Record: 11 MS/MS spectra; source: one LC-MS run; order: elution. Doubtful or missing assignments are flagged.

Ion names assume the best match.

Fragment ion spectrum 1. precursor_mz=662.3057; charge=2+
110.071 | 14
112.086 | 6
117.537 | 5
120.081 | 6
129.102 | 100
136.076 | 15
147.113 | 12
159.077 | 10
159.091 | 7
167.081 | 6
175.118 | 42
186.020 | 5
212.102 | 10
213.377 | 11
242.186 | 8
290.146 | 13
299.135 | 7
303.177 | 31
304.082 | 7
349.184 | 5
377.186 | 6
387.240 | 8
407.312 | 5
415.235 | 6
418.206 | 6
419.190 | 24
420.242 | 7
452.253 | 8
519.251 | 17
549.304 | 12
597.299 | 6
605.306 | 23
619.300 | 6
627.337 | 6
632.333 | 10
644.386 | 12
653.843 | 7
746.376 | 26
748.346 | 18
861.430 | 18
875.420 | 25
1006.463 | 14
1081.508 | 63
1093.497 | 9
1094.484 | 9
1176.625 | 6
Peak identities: 175.118 y1 +R; 303.177 y2 +Q; 418.206 y3 +D; 519.251 y4 +T; 632.333 y5 +I; 746.376 y6 +N; 875.420 y7 +E; 1006.463 y8 +M; 1093.497 y9 +S; 159.077 b2 +AS; 212.102 b3-H2O; 299.135 b4-H2O; 112.086 R-NH3 immonium
Peptide call: ASASMENITDQR with an M+1 precursor
Probability correct: 99%

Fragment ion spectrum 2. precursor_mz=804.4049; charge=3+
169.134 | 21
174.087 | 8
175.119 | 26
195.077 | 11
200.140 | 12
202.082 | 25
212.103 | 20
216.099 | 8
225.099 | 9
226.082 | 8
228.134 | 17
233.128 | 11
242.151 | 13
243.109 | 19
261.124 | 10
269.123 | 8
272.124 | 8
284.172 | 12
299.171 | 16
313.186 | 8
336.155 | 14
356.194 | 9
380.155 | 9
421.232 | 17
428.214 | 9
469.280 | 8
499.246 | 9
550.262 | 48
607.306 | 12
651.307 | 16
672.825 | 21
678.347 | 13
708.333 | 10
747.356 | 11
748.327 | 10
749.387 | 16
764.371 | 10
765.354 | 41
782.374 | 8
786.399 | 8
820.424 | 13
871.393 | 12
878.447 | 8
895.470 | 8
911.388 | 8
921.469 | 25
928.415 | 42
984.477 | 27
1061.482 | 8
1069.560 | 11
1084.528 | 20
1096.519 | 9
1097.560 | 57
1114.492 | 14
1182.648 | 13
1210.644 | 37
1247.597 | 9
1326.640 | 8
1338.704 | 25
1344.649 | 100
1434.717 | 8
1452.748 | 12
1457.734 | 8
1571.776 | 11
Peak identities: 284.172 y2 +HK; 421.232 y3 +H; 607.306 y4 +W; 678.347 y5 +A; 749.387 y6 +A; 820.424 y7 +A; 921.469 y8 +T; 1084.528 y9 +Y; 1247.597 y10 +Y; 1344.649 y11 +P; 672.825 y11++; 1457.734 y12 +L; 1571.776 y13 +N; 786.399 y13++; 878.447 y15++ +AI; 202.082 b2 +NS; 1326.640 y11-H2O; 708.333 b8-H2O; 174.087 a2; 272.124 int(AEA); 299.171 int(AIN); 336.155 int(YTA); 428.214 int(EAIN)
Peptide call: NSGPVAEAINLPYYTAAAWHHK with an M+1 precursor
Probability correct: 99%

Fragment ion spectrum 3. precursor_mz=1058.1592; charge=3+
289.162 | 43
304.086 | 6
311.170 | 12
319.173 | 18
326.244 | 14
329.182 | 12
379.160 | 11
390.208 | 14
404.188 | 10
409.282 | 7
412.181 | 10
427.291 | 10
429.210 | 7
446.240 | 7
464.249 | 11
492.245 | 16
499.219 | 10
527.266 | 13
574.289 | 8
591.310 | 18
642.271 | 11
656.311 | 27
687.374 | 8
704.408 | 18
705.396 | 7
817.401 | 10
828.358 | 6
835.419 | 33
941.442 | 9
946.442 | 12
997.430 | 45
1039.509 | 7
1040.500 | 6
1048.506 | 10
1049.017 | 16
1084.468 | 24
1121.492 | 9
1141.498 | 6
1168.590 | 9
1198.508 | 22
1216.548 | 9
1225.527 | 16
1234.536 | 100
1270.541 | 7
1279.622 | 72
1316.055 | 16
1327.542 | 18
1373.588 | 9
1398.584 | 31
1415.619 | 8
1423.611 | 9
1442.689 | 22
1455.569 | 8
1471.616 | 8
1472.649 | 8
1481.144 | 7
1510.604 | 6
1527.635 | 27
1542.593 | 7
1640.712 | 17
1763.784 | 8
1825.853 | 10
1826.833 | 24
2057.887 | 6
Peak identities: 319.173 y3 +GSR; 390.208 y4 +A; 527.266 y5 +H; 656.311 y6 +E; 997.430 y9 +PED; 499.219 y9++; 1084.468 y10 +S; 1198.508 y11 +N; 1327.542 y12 +E; 1398.584 y13 +A; 1527.635 y14 +E; 1640.712 y15 +L; 1121.492 y20++; 1234.536 y22++ +PE; 1316.055 y23++ +Y; 1423.611 y25++ +TN; 326.244 b3 +LVI; 427.291 b4 +T; 704.408 b6 +NY; 1510.604 y14-NH3; 1225.527 y22-H2O++; 1471.616 y26-NH3++; 409.282 b4-H2O; 687.374 b6-NH3; 311.170 int(ITN-H2O); 329.182 int(ITN); 379.160 int(TNY); 412.181 int(PEGQ); 429.210 int(EWL); 492.245 int(ITNY); 642.271 int(PEGQTE)
Peptide call: LVITNYPEGQTEWLEAENSPEDEHAGSR with an M+1 precursor
Probability correct: 99%

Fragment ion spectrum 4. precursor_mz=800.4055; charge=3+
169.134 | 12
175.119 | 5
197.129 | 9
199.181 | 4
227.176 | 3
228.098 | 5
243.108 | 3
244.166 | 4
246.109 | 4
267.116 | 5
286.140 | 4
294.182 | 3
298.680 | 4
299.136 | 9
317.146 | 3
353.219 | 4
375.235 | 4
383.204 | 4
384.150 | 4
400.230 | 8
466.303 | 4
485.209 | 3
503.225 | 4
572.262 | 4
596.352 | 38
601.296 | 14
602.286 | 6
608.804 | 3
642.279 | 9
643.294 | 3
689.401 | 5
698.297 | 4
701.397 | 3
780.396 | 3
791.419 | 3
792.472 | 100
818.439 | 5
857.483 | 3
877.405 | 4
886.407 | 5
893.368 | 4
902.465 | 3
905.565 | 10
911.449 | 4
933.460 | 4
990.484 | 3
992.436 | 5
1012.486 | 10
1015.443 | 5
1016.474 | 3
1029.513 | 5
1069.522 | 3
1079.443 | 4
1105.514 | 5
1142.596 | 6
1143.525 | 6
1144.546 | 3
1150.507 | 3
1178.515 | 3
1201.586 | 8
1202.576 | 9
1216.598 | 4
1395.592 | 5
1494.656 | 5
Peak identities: 175.119 y1 +R; 400.230 y3 +PQ; 596.352 y5 +PV; 298.680 y5++; 792.472 y7 +PV; 905.565 y8 +I; 246.109 b3 +SAS; 317.146 b4 +A; 503.225 b5 +W; 1395.592 b13; 698.297 b13++; 1494.656 b14 +V; 383.204 y3-NH3; 228.098 b3-H2O; 299.136 b4-H2O; 485.209 b5-H2O; 169.134 int(PV-CO); 197.129 int(PV); 294.182 int(PVP)
Peptide call: SASAWDN(+0.98)GKFSNEVIPVPVPQR
Probability correct: 70%
Lower-ranked matches: SASAWDNGKFSN(+0.98)EVIPVPVPQR - 10%

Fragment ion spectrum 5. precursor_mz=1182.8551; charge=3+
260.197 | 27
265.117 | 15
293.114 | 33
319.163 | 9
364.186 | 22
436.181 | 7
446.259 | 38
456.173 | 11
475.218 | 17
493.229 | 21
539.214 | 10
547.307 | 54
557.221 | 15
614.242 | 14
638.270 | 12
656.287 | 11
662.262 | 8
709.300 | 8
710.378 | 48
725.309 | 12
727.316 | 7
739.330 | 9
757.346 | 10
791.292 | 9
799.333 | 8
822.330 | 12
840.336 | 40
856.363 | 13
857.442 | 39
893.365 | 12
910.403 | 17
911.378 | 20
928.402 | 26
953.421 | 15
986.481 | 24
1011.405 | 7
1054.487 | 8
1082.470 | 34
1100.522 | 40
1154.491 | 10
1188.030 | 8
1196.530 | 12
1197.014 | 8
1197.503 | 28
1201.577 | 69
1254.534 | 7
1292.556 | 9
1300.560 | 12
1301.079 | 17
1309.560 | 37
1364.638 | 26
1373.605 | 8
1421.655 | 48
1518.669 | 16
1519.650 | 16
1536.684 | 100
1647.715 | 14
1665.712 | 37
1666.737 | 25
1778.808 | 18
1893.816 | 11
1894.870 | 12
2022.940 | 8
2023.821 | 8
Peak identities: 260.197 y2 +IK; 446.259 y4 +GE; 547.307 y5 +T; 710.378 y6 +Y; 857.442 y7 +F; 986.481 y8 +E; 1100.522 y9 +N; 1201.577 y10 +T; 1364.638 y11 +Y; 1421.655 y12 +G; 1536.684 y13 +N(+0.98); 1665.712 y14 +E; 1778.808 y15 +L; 1893.816 y16 +D; 1196.530 y21++; 1309.560 y23++ +PE; 364.186 b3 +SIY; 493.229 b4 +E; 656.287 b5 +Y; 757.346 b6 +T; 928.402 b8 +GN; 1154.491 b10 +PE; 1518.669 y13-H2O; 1519.650 y13-NH3; 1647.715 y14-H2O; 1300.560 y23-H2O++; 475.218 b4-H2O; 739.330 b6-H2O; 910.403 b8-H2O; 911.378 b8-NH3; 265.117 int(YT); 293.114 int(YE); 436.181 int(YTGN); 456.173 int(YEY); 557.221 int(YEYT)
Peptide call: SIYEYTGNPEGPSQEDLEN(+0.98)GYTNEFYTGEIK with an M+1 precursor
Probability correct: 90%

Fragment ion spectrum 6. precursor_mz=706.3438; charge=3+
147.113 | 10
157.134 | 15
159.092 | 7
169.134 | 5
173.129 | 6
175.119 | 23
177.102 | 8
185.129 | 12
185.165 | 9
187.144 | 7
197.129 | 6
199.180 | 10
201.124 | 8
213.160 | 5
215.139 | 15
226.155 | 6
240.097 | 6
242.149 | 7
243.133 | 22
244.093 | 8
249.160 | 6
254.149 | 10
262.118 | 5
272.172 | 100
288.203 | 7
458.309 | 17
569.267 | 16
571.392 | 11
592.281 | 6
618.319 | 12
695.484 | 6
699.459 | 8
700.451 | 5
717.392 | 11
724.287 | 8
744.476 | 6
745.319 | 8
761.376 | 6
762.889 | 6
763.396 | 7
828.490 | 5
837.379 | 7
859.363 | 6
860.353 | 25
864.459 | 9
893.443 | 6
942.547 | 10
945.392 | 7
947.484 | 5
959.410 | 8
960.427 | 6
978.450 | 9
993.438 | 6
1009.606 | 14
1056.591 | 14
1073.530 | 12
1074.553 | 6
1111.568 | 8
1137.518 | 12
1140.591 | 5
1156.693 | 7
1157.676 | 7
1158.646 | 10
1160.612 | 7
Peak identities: 175.119 y1 +R; 288.203 y2 +L; 458.309 y4 +AV; 571.392 y5 +I; 699.459 y6 +Q; 828.490 y7 +E; 942.547 y8 +N; 1160.612 y10 +SM; 262.118 b2 +FN
Peptide call: FNEDFSTISMNEQIAVLR with an M+3 precursor
Probability correct: 55%
Lower-ranked matches: FN(+0.98)EDFSTISMNEQIAVLR with an M+2 precursor - 25%; FNEDFSTISMN(+0.98)EQIAVLR with an M+2 precursor - 10%

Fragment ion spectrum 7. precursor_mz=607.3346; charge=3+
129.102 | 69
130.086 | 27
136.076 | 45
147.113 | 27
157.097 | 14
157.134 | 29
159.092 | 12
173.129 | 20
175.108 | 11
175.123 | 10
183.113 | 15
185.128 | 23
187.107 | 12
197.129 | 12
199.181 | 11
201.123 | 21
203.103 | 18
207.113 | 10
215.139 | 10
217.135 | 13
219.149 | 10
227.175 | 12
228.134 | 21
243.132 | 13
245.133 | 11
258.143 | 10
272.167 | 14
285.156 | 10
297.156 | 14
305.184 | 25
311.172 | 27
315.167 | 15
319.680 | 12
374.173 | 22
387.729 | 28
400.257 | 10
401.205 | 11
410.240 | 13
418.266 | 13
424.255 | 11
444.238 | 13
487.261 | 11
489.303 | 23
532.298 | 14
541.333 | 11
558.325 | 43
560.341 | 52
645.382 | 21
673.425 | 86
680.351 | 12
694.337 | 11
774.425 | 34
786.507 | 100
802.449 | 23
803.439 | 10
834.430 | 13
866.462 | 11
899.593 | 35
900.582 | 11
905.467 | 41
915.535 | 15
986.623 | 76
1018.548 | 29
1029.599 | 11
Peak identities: 147.113 y1 +K; 532.298 y4 +LE(+14.02)E; 645.382 y5 +L; 774.425 y6 +E; 905.467 y7 +M; 1018.548 y8 +L; 203.103 b2 +TT; 558.325 b5 +IKN; 802.449 b7 +PF; 915.535 b8 +L; 129.102 y1-H2O; 130.086 y1-NH3; 258.143 y2-H2O; 401.205 y3-H2O; 680.351 y11-NH3++; 319.680 b6-NH3++; 175.108 a2; 374.173 int(LME); 487.261 int(LMEL)
Peptide call: TTIKNPFLMELLE(+14.02)EK
Probability correct: 65%
Lower-ranked matches: TTIKNPFLMELLEE(+14.02)K - 25%

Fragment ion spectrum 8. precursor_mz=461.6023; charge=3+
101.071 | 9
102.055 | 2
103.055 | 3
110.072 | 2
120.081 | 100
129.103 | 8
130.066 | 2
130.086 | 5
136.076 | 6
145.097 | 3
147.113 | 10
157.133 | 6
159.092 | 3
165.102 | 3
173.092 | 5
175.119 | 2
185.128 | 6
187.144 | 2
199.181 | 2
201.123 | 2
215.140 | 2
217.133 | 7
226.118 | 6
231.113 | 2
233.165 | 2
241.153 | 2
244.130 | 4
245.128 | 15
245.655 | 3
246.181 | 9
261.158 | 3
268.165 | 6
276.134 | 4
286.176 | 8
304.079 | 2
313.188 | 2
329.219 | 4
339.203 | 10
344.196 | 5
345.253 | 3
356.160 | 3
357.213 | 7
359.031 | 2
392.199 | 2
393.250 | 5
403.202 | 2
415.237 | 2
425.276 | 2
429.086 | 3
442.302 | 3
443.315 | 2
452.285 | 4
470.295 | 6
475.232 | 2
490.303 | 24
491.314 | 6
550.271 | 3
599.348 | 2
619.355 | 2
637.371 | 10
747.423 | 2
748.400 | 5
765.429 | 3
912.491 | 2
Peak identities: 147.113 y1 +K; 246.181 y2 +V; 393.250 y3 +F; 490.303 y4 +P; 245.655 y4++; 637.371 y5 +F; 765.429 y6 +Q; 912.491 y7 +F; 185.128 b2 +LA; 286.176 b3 +T; 357.213 b4 +A; 470.295 b5 +L; 129.103 y1-H2O; 130.086 y1-NH3; 748.400 y6-NH3; 268.165 b3-H2O; 339.203 b4-H2O; 452.285 b5-H2O; 157.133 a2; 329.219 a4; 442.302 a5; 145.097 int(AT-CO); 173.092 int(AT); 217.133 int(FP-CO); 226.118 int(ATA-H2O); 233.165 int(LF-CO); 244.130 int(ATA); 245.128 int(FP); 261.158 int(LF); 276.134 int(FQ); 344.196 int(PFV); 392.199 int(FPF); 101.071 Q immonium; 120.081 F immonium
Peptide call: LATALFQFPFVK with an M+1 precursor
Probability correct: 99%

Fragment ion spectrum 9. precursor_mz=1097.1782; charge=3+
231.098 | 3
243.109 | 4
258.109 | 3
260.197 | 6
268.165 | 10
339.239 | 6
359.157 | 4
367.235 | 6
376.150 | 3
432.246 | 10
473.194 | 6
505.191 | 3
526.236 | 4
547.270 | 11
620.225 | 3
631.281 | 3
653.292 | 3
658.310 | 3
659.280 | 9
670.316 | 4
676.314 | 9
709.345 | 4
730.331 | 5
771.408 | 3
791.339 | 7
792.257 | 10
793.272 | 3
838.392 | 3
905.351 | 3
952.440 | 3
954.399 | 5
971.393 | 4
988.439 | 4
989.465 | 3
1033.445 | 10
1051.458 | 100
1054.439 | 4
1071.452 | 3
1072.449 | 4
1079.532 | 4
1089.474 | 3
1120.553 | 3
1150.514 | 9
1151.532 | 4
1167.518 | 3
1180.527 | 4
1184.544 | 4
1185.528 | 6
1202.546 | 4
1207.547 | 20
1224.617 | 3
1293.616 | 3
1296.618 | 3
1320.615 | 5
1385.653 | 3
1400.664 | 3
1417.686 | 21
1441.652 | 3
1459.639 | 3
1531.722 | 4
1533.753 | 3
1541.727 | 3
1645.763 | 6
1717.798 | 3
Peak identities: 260.197 y2 +LK; 432.246 y4 +GD; 547.270 y5 +N(+0.98); 676.314 y6 +E; 791.339 y7 +D; 954.399 y8 +Y; 1051.458 y9 +P; 526.236 y9++; 1150.514 y10 +V; 1207.547 y11 +G; 1320.615 y12 +L; 1417.686 y13 +P; 709.345 y13++; 1531.722 y14 +N; 1645.763 y15 +N; 231.098 b2 +TE; 359.157 b3 +Q; 473.194 b4 +N; 659.280 b5 +W; 1089.474 b10; 1202.546 b11 +L; 1459.639 b14 +GEA; 658.310 y6-H2O; 1033.445 y9-H2O; 1400.664 y13-NH3; 971.393 b9-NH3; 1071.452 b10-H2O; 1072.449 b10-NH3; 1184.544 b11-H2O; 1185.528 b11-NH3; 1441.652 b14-H2O; 631.281 a5; 243.109 int(QN); 258.109 int(EQ); 268.165 int(PLG); 367.235 int(PLGV); 376.150 int(PYD); 505.191 int(PYDE)
Peptide call: TEQNWGSNATLGEALANNPLGVPYDEN(+0.98)GDLK with an M+1 precursor
Probability correct: 90%

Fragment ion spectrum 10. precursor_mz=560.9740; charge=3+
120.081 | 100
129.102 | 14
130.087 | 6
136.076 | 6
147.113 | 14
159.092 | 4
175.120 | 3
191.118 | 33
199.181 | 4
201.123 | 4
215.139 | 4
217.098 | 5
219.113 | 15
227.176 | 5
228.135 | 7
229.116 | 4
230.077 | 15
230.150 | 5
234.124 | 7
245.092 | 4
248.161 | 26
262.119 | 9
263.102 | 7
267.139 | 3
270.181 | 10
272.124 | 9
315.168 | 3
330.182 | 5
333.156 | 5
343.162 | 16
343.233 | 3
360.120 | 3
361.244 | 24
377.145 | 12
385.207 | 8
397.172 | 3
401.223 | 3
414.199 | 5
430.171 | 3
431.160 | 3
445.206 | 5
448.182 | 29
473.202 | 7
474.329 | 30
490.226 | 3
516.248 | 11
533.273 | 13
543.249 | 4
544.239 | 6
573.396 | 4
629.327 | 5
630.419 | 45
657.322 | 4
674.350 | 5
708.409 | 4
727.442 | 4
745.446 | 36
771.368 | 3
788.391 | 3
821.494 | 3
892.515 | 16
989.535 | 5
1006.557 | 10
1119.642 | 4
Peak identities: 147.113 y1 +K; 248.161 y2 +T; 361.244 y3 +L; 474.329 y4 +I; 573.396 y5 +V; 630.419 y6 +G; 745.446 y7 +D; 892.515 y8 +F; 1006.557 y9 +N; 1119.642 y10 +L; 219.113 b2 +AF; 333.156 b3 +N; 448.182 b4 +D; 674.350 b6 +IL; 788.391 b7 +N; 129.102 y1-H2O; 130.087 y1-NH3; 230.150 y2-H2O; 343.233 y3-H2O; 727.442 y7-H2O; 989.535 y9-NH3; 430.171 b4-H2O; 431.160 b4-NH3; 544.239 b5-NH3; 657.322 b6-NH3; 771.368 b7-NH3; 191.118 a2; 199.181 int(IL-CO); 201.123 int(DI-CO); 215.139 int(LT); 227.176 int(IL); 228.135 int(LN); 229.116 int(DI); 230.077 int(ND); 234.124 int(FN-CO); 262.119 int(FN); 263.102 int(FD); 270.181 int(GVI); 272.124 int(DGV); 343.162 int(NDI); 377.145 int(FND); 385.207 int(DGVI); 120.081 F immonium
Peptide call: AFNDILNFDGVILTK with an M+1 precursor
Probability correct: 90%
Lower-ranked matches: AFNDLLNFDGVILTK with an M+1 precursor - 5%

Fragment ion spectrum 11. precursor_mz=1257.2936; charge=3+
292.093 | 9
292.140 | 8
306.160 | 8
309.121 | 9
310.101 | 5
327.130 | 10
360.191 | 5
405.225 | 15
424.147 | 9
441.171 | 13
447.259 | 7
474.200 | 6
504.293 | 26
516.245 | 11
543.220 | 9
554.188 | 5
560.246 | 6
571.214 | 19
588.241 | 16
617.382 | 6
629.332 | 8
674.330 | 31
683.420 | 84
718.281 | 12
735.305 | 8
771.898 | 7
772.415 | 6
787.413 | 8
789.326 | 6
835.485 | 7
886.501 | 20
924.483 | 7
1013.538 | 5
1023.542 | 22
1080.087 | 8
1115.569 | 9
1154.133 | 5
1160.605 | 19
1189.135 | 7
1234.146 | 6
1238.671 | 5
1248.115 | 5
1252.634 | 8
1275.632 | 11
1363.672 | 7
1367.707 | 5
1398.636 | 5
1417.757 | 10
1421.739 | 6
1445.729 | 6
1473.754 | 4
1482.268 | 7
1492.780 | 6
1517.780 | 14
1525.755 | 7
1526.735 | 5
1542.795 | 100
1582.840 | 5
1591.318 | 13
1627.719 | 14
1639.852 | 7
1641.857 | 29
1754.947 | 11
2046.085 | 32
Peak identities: 683.420 y6; 1013.538 y9 +TND; 1160.605 y10 +F; 1275.632 y11 +D; 1445.729 y13 +GI; 1542.795 y14 +P; 771.898 y14++; 1641.857 y15 +V; 1754.947 y16 +I; 2046.085 y19 +PGH; 1023.542 y19++; 1080.087 y20++ +L; 1189.135 y22++ +AF; 1238.671 y23++ +V; 1417.757 y26++ +TEQ; 1482.268 y27++ +E; 1517.780 y28++ +A; 1591.318 y29++ +F; 327.130 b3 +NPD; 441.171 b4 +N; 588.241 b5 +F; 735.305 b6 +F; 1525.755 y14-NH3; 1473.754 y27-NH3++; 309.121 b3-H2O; 310.101 b3-NH3; 424.147 b4-NH3; 571.214 b5-NH3; 718.281 b6-NH3; 789.326 b7-NH3; 560.246 a5; 292.140 int(PGH); 405.225 int(LPGH); 474.200 int(PDNF); 504.293 int(PGHIV)
Peptide call: NPDNFFAETEQVAFLPGHIVPGIDFTNDPLLQGR with an M+1 precursor
Probability correct: 99%

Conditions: The sample material stems from Maribacter sp. MAR_2009_72. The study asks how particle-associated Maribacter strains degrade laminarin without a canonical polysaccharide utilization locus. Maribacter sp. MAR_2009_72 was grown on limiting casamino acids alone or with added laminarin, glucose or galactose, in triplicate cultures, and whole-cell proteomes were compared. The sample: strain: MAR_2009_72 (DSM 29384); material: cells; medium: HaHa_100V with 0.3 g/L casamino acids; treatment: galactose; dose: 2 g/L; time: harvest at OD600 0.25. The proteins underwent trypsin digestion. Fragmentation: HCD; instrument: Q Exactive HF.